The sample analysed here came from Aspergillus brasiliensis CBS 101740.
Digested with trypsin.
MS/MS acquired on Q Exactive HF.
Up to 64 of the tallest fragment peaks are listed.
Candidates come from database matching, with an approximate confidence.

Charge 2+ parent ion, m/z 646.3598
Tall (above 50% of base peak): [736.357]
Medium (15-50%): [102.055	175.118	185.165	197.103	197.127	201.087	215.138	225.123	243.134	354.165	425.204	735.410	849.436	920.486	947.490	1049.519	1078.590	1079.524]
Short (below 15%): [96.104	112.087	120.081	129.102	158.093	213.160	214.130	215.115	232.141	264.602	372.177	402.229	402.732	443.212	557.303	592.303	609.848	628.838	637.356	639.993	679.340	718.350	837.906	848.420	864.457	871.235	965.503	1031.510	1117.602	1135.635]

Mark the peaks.
175.118 -> y1; 197.103 -> b2-NH3; 1078.590 -> y9; 102.055 -> imm. E; 947.490 -> b8; 735.410 -> y6; 965.503 -> y8; 214.130 -> b2; 637.356 -> prec-H2O 2+; 848.420 -> b7; 215.115 -> y2-NH3; 557.303 -> b5; 864.457 -> y7; 232.141 -> y2; 158.093 -> y1-NH3; 112.087 -> imm. R-NH3; 1117.602 -> b10

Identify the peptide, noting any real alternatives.
GRLTEYQVIGR
Estimated probability: 99%